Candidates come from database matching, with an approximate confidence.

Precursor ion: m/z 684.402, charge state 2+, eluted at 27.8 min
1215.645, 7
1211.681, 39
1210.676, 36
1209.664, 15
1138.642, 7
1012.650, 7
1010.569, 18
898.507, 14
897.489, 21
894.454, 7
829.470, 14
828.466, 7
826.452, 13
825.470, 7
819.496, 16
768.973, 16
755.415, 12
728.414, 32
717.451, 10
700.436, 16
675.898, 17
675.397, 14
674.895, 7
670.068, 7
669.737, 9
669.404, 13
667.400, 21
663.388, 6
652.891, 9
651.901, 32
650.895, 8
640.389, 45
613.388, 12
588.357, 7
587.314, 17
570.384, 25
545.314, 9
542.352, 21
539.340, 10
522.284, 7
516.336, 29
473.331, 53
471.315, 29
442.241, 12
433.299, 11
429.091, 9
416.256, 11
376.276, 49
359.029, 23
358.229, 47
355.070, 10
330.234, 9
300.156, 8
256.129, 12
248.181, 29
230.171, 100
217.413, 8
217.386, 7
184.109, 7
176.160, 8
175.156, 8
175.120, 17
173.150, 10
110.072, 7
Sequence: [TMT6plex]-QLAADTYK[TMT6plex]
Assignment confidence: near certain, 99%
Formula: C56[13C]8H104N12[15N]2O18; Monoisotopic mass: 1366.7862 Da; Share of listed intensity explained: 41%; Bonds covered: 7 of 7; Protein match: Somatotropin (Gh1, P01244); Protein's organism: Rattus norvegicus; Stretches of unproven order: none
Peak identities:
  230.17 intact tag
  330.23 a1+
  358.23 b1+
  376.28 y1+
  471.32 b2+
  539.34 y2+
  542.35 b3+
  613.39 b4+
  640.39 y3+
  675.40 prec-H2O++
  675.90 prec-H2O++ 13C
  728.41 b5+
  755.42 y4+
  826.45 y5+
  829.47 b6+
  897.49 y6+
  1010.57 y7+

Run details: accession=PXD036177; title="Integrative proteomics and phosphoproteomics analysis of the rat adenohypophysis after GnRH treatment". The sample was sourced from Rattus norvegicus. The digestion used trypsin. How were the spectra acquired? On Q Exactive HF, using HCD.